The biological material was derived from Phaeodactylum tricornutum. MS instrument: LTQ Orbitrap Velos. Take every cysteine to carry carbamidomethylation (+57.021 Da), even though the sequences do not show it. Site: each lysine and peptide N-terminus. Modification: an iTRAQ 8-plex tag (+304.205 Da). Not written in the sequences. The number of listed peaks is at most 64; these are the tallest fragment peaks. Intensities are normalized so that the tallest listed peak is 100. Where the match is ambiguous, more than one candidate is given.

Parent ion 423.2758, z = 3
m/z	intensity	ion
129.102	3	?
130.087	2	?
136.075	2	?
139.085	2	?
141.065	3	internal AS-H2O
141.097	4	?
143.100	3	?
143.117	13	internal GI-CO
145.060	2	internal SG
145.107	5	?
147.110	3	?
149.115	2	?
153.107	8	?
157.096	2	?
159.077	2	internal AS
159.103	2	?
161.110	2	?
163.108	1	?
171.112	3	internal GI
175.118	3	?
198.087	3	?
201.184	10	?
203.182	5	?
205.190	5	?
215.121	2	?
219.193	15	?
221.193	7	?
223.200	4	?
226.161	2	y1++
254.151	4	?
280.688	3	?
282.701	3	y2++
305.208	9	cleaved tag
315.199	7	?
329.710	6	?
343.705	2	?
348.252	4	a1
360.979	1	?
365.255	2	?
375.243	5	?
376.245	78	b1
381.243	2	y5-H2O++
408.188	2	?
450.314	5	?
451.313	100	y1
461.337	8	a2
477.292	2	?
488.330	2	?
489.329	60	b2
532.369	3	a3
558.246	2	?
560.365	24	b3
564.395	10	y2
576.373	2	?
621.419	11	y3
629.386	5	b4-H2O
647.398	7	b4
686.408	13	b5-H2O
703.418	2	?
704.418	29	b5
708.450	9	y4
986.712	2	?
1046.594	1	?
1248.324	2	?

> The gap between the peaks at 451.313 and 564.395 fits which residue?
With a residue mass of 113.084, leucine or isoleucine (L/I) matches the gap of 113.082.

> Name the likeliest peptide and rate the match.
ALASGIK, 99%

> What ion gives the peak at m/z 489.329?
Assignment for m/z 489.329: b2, i.e. the first 2 residues (AL), charge 1+.

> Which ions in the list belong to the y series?
y1, y2, y3 and y4.